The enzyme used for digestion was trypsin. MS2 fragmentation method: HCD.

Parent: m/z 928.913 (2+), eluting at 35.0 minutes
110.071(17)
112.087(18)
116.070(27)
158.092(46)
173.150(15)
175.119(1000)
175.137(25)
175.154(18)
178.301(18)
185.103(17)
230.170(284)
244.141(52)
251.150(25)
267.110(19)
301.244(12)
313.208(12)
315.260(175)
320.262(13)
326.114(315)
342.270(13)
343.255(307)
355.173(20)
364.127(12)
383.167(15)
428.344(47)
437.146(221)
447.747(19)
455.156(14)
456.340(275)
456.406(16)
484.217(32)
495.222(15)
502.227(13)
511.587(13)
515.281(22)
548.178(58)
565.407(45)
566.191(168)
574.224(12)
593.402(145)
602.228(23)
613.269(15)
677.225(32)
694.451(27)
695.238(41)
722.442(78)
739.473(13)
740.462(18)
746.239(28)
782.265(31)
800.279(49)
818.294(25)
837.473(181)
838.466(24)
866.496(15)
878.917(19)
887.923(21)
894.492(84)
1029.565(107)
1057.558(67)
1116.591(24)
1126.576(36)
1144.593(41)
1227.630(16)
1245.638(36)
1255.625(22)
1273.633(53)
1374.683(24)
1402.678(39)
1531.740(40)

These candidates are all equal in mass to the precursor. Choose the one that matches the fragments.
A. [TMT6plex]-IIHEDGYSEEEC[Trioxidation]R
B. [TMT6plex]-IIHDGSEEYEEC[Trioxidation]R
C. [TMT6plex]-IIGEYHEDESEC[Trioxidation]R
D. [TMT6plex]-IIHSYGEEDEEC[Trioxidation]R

(A)

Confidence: 0.90
Annotation:
110.071  imm(H)
112.087  imm(R-NH3)
158.092  y1-NH3
175.119  y1
230.170  tag ion
251.150  int IH
267.110  int HE
315.260  a1
326.114  y2
343.255  b1
428.344  a2
437.146  y3-H2O
447.747  b6 2+
455.156  y3
456.340  b2
495.222  int IHED
565.407  a3
566.191  y4-H2O
593.402  b3
694.451  a4
695.238  y5-H2O
722.442  b4
782.265  y6-H2O
800.279  y6
837.473  b5
866.496  a6
894.492  b6
1029.565  a7
1057.558  b7
1116.591  a8
1126.576  b8-H2O
1144.593  b8
1245.638  a9
1255.625  b9-H2O
1273.633  b9
1374.683  a10
1402.678  b10